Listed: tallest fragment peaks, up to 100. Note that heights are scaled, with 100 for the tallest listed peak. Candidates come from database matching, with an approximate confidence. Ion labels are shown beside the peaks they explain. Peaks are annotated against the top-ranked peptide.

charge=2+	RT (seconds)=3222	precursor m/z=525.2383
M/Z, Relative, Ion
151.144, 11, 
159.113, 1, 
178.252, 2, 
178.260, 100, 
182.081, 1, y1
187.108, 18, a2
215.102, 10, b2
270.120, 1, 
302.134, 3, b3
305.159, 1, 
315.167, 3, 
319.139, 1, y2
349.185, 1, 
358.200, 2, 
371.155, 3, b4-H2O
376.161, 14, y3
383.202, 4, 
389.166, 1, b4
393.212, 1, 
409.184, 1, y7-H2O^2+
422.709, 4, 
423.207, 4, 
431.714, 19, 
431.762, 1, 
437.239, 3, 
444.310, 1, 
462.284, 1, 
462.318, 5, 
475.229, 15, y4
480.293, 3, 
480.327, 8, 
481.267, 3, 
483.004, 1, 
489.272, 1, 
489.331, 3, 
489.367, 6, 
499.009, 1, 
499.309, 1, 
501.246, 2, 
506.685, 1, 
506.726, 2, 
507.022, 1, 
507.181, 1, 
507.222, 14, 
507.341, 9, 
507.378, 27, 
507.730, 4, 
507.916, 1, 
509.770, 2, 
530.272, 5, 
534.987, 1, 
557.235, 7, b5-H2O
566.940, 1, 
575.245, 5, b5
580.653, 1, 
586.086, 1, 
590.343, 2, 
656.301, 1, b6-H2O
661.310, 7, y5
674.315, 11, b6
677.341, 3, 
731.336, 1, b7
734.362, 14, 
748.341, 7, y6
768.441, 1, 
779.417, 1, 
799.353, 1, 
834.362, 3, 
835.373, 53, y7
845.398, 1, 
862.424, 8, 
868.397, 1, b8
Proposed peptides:
  DVSSWVGHY: 0.99
Modifications: none
Elemental formula: C48H64N12O15
Matched intensity: 35%
Bonds covered: 7 of 8
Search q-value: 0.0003
Taxon: Homo sapiens
Likely co-fragmented peptide: SVQGFFLNH, 2+, precursor 524.76. Ions: y2 at 270.120, b3 at 315.167, y3 at 383.202, y4 at 530.272, y5 at 677.341, y6 at 734.362, y7 at 862.424

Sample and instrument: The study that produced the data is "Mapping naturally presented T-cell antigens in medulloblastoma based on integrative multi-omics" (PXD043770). The sample derives from Homo sapiens. Conditions of this sample: material: brain tumor tissue; clinical group: medulloblastoma; extract: HLA class I immunoprecipitation (W6/32). Take into account that no protease digestion was applied to these peptides. Fragment spectra were generated by CID and measured on Orbitrap Fusion Lumos.